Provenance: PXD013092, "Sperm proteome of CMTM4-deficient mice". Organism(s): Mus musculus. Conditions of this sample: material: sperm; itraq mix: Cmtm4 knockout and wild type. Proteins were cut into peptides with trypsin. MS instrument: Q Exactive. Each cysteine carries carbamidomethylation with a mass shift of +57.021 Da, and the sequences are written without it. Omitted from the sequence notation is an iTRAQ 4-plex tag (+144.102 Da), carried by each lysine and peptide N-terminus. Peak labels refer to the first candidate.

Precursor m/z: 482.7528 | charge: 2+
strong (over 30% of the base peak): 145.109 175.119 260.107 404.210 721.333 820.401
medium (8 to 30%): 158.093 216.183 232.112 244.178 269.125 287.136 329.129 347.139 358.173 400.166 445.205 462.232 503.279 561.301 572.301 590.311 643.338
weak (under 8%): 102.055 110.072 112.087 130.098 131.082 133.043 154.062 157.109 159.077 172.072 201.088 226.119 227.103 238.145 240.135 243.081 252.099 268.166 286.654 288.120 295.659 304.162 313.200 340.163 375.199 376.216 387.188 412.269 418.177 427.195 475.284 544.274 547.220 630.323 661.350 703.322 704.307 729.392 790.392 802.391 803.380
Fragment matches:
175.119 → y(1)
304.162 → y(2)
375.199 → y(3)
462.232 → y(4)
561.301 → y(5)
721.333 → y(6)
244.178 → b(1)
404.210 → b(2)
503.279 → b(3)
590.311 → b(4)
661.350 → b(5)
790.392 → b(6)
157.109 → y(1)-H2O
158.093 → y(1)-NH3
287.136 → y(2)-NH3
358.173 → y(3)-NH3
445.205 → y(4)-NH3
544.274 → y(5)-NH3
703.322 → y(6)-H2O
704.307 → y(6)-NH3
572.301 → b(4)-H2O
643.338 → b(5)-H2O
216.183 → a(1)
376.216 → a(2)
475.284 → a(3)
131.082 → internal SA-CO
159.077 → internal SA
201.088 → internal AE
232.112 → internal CV-CO
260.107 → internal CV
288.120 → internal SAE
329.129 → internal CVS-H2O
347.139 → internal CVS
387.188 → internal VSAE
418.177 → internal CVSA
102.055 → Imm-E
112.087 → Imm-R-NH3
133.043 → Imm-C(cam)
145.109 → intact tag
First choice: VCVSAER
Assignment confidence: confident
Modified residues: only the fixed ones
Chemical formula: C36[13C]3H69N12[15N]O13S
Calculated monoisotopic mass: 963.4930 Da
Explained intensity: 77%
Bond coverage: 6 of 6
Protein's organism: Mus musculus
Stretches of unproven order: none